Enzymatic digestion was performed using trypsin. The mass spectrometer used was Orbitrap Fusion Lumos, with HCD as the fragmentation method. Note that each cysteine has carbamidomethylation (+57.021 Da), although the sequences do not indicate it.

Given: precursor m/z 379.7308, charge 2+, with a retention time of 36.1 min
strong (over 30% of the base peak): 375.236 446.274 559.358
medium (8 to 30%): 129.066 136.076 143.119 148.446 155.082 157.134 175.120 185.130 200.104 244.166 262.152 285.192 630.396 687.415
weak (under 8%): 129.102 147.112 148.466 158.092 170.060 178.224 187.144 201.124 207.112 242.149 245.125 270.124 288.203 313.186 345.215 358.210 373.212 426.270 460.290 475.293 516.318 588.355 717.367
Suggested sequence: AGALASLR, secure
Chemical formula: C32H59N11O10
Backbone bonds with an ion: 7 of 7
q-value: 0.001
Precursor neutral mass: 757.447 Da
Labelled peaks: b2 = 129.07 | internal AL-CO = 157.13 | y1-NH3 = 158.09 | y1 = 175.12 | internal AL = 185.13 | b3 = 200.10 | internal SL = 201.12 | internal GAL = 242.15 | a4 = 285.19 | y2 = 288.20 | b4 = 313.19 | y3-NH3 = 358.21 | y3 = 375.24 | y4 = 446.27 | y5 = 559.36 | y6 = 630.40 | y7 = 687.42